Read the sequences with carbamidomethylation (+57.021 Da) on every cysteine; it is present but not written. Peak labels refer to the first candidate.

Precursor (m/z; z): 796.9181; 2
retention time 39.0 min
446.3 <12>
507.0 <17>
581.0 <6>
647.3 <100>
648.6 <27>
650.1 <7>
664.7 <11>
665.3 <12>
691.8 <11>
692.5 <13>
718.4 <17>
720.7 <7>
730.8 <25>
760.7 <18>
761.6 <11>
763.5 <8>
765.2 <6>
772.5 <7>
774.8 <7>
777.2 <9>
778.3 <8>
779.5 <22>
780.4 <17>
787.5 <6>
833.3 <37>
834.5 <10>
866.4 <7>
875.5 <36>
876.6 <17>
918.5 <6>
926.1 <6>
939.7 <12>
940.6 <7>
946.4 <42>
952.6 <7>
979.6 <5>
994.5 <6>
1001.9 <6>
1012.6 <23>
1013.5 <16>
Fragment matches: y5 647.3; y7 875.5; y8 1012.6; y8++ 507.0; y10++ 648.6; b6 718.4; b7 833.3; b8 946.4; y8-H2O 994.5; a8 918.5; b7 13C 834.5; y7 13C 876.6; y8 13C 1013.5
Proposed sequence: (pyro)-QVSPWHDIPLYVR, probability 0.99
Calculated mass: 1591.8147 Da
Precursor mass error: +4.4 ppm

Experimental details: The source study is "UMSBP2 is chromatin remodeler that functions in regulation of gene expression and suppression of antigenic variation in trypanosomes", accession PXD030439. The sample analysed here came from Trypanosoma brucei. Conditions of this sample: material: cell lysate; treatment: affinity pull-down with TbUMSBP2 bait; extract: high-salt eluate, SDS-PAGE gel band, tryptic digest. Cleaved with trypsin. Run on LTQ Orbitrap, fragmented with CID. Fragment tolerance: 0.5 m/z.